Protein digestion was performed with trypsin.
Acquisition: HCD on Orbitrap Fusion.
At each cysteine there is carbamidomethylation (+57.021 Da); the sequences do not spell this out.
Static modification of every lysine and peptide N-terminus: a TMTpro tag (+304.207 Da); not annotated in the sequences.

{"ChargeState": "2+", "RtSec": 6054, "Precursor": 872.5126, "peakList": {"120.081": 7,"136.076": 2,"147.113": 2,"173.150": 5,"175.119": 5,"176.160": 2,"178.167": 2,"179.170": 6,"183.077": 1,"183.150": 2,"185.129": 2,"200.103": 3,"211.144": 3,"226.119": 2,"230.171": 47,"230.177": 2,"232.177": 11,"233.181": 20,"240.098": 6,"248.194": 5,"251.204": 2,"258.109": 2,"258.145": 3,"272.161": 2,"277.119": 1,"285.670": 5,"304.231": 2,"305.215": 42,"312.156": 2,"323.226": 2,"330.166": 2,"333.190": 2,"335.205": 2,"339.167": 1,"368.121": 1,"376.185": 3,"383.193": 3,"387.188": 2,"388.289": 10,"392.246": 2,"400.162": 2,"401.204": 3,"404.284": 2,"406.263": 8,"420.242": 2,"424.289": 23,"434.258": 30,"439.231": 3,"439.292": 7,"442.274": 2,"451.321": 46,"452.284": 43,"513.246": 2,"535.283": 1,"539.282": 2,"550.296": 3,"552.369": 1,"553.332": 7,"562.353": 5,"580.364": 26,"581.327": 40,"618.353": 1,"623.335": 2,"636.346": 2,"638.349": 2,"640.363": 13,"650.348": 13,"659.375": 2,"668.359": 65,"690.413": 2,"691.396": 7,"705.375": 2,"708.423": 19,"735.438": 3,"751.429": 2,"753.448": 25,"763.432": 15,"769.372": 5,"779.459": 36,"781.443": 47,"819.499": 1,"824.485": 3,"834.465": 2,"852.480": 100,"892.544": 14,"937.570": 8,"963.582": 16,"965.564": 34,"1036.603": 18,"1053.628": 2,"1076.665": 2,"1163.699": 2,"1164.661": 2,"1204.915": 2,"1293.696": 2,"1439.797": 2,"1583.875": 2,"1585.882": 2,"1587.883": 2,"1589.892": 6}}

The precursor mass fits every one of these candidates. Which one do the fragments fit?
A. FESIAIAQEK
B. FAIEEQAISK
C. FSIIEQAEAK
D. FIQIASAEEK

Candidate A: FESIAIAQEK.

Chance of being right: 0.99
Peak labels: 120.081 = imm. F | 185.129 = int(IA) | 200.103 = int(AQ) | 240.098 = int(QE-H2O) | 258.109 = int(QE) | 272.161 = int(SIA) | 305.215 = tag ion | 312.156 = int(ESI-H2O) | 330.166 = int(ESI) | 401.204 = int(ESIA) | 424.289 = a1 | 451.321 = y1 | 452.284 = b1 | 553.332 = a2 | 562.353 = y2-H2O | 580.364 = y2 | 581.327 = b2 | 640.363 = a3 | 650.348 = b3-H2O | 668.359 = b3 | 690.413 = y3-H2O | 691.396 = y3-NH3 | 708.423 = y3 | 753.448 = a4 | 763.432 = b4-H2O | 779.459 = y4 | 781.443 = b4 | 824.485 = a5 | 834.465 = b5-H2O | 852.480 = b5 | 892.544 = y5 | 937.570 = a6 | 963.582 = y6 | 965.564 = b6 | 1036.603 = b7 | 1076.665 = y7 | 1163.699 = y8 | 1164.661 = b8 | 1293.696 = b9